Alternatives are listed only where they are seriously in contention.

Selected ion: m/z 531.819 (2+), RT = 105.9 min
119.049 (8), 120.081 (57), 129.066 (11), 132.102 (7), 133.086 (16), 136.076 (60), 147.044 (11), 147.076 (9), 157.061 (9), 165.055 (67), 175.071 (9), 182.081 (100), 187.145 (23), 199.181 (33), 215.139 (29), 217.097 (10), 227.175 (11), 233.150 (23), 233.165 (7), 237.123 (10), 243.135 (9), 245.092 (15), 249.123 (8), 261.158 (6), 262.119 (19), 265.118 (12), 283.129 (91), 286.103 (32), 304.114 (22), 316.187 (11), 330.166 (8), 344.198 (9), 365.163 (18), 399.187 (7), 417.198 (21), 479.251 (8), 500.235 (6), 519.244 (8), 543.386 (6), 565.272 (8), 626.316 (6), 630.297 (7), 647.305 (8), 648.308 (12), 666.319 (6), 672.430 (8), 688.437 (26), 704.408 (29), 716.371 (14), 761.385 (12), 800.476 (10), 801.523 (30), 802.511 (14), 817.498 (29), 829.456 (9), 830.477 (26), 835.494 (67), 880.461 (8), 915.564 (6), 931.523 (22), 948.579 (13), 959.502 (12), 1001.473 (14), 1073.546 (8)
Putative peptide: FNLSRIVTL - 0.99
Intensity explained: 17%
Bonds covered: 5 of 8
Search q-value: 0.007
Taxon: Homo sapiens
Measured neutral mass: 1061.623 Da
Order not shown by the fragments: S4-V7
Peaks accounted for: 120.081 -> imm F; 132.102 -> y1; 215.139 -> y2-H2O; 233.150 -> y2; 245.092 -> b2-NH3; 262.119 -> b2; 688.437 -> y6; 801.523 -> y7; 915.564 -> y8

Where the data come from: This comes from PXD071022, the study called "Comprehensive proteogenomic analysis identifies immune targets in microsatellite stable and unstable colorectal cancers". The sample under study is from Homo sapiens. Recorded for this sample: material: primary tumor tissue (colon); clinical group: colorectal adenocarcinoma; extract: HLA class I peptides (W6/32 immunoprecipitation). The peptides under study were measured in the absence of a protease digestion step. Instrument of acquisition: Orbitrap Ascend.